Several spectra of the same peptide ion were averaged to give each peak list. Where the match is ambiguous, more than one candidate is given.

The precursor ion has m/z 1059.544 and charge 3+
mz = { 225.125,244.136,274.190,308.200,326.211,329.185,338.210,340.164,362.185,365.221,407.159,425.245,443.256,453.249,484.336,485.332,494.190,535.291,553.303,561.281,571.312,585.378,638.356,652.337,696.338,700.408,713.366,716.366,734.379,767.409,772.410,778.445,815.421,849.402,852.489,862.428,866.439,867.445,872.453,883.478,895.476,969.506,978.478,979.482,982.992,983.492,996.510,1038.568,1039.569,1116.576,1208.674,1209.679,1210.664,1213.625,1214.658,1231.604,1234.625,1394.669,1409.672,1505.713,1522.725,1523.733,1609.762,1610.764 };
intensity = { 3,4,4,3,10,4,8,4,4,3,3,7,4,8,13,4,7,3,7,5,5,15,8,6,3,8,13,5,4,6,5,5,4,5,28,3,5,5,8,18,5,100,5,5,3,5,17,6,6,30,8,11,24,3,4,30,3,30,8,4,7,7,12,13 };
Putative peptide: LLELVEMEVRELLSQYDFPGDDTPIVR
Certainty: secure, 99%
Elemental formula: C142H226N34O46S | Calculated mass: 3175.6111 Da
Fragment ions: 274.190 y2 | 329.185 internal LSQ | 338.210 b3-H2O | 407.159 internal QYD | 443.256 internal ELLS | 494.190 internal SQYD | 585.378 y5 | 700.408 y6 | 872.453 y8 | 883.478 b15-NH3^2+ | 969.506 y9 | 982.992 y17^2+ | 983.492 y17^2+ 13C | 1038.568 b9-H2O | 1039.569 b9-H2O 13C | 1116.576 y10 | 1231.604 y11 | 1394.669 y12 | 1505.713 y13-NH3 | 1522.725 y13 | 1523.733 y13 13C | 1609.762 y14 | 1610.764 y14 13C

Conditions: Sample from Escherichia coli. The method of fragmentation was HCD.